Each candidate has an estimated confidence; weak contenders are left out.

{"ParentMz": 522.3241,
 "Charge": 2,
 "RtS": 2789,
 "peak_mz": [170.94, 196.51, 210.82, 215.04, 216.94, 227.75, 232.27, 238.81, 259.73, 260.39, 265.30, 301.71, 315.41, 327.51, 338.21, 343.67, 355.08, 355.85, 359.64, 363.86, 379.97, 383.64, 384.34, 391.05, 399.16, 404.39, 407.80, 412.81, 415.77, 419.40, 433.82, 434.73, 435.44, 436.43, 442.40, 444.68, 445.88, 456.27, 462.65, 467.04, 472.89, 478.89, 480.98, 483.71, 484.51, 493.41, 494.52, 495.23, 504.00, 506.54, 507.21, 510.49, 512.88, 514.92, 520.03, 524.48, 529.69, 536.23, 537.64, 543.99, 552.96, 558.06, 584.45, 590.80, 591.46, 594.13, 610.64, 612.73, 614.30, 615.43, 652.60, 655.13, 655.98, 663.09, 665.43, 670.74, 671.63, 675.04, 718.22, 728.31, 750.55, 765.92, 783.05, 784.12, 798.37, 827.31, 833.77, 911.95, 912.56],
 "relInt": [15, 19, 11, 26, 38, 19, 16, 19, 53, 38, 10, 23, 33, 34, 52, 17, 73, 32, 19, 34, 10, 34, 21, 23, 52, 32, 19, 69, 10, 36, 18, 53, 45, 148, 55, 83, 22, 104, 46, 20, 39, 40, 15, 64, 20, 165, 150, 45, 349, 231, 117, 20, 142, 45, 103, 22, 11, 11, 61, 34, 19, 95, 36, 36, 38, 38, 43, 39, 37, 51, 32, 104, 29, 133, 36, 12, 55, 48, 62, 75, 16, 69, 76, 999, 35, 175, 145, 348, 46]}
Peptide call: SEVLELIKL
Estimated probability: 0.98
Modifications: none
Formula: C48H86N10O15
Precursor error: +6.0 ppm
Share of listed intensity explained: 26%
Bonds covered: 4 of 8
From protein: GTP cyclohydrolase 1 (folE, A0A2T5IQW0)
Residues: 177-185
Species: Trichococcus patagoniensis
Peak labels:
728.31: y6+
827.31: y7+
216.94: b2+
558.06: b5+
784.12: b7+
355.08: y3-H2O+
512.88: precursor-H2O++

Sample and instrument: Organism: Trichococcus patagoniensis. Experimental condition: strain: DSM 18806T; material: cells; treatment: growth at 0 °C; extract: French press lysate, in-gel tryptic digest; fraction: gel slice d. Proteolysis: trypsin. Measured on LTQ Orbitrap (CID). Fragment m/z values are accurate only to about 0.5.